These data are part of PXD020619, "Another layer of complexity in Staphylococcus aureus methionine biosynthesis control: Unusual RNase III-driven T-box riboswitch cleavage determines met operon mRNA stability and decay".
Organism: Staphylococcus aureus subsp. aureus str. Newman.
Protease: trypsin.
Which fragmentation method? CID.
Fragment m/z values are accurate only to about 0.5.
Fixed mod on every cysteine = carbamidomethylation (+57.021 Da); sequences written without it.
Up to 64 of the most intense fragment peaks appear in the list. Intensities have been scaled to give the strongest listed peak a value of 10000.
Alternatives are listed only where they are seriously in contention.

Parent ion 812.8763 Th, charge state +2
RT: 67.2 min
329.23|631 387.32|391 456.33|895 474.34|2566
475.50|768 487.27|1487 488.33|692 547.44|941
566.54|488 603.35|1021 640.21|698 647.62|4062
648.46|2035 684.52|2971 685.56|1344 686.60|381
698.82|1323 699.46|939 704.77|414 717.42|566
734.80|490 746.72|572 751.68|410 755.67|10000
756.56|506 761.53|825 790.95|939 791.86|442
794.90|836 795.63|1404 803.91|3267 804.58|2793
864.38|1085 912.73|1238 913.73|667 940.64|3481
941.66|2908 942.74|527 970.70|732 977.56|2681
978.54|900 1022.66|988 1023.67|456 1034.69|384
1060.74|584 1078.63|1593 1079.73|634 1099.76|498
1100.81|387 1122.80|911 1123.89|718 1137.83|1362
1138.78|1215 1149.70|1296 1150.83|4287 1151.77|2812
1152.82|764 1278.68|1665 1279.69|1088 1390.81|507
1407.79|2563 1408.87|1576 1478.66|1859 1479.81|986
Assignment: DTDRDNFLTAEEAK
ID confidence: near certain, 99%
Mods: none | Calculated monoisotopic mass: 1623.7376 Da | Precursor mass error: +0.2 ppm | Matched intensity: 48% | Backbone bonds with an ion: 12 of 13 | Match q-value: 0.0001 | From protein: ATP-dependent Clp protease proteolytic subunit (clpP, A6QF76) | Location: 168-181 | Species: Staphylococcus aureus | Observed mass: 1623.738 Da | Stretches of unproven order: T2-D3
Ions assigned: 329.23 is y3-H2O | 488.33 is b4 | 547.44 is y5 | 603.35 is b5 | 647.62 is y11^2+ | 648.46 is y6 | 699.46 is b6-H2O | 717.42 is b6 | 755.67 is y13^2+ | 761.53 is y7 | 803.91 is precursor-H2O^2+ | 864.38 is b7 | 977.56 is b8 | 978.54 is b8 M+1 | 1022.66 is y9 | 1023.67 is y9 M+1 | 1060.74 is b9-H2O | 1078.63 is b9 | 1079.73 is b9 M+1 | 1149.70 is b10 | 1278.68 is b11 | 1279.69 is b11 M+1 | 1407.79 is b12 | 1478.66 is b13 | 1479.81 is b13 M+1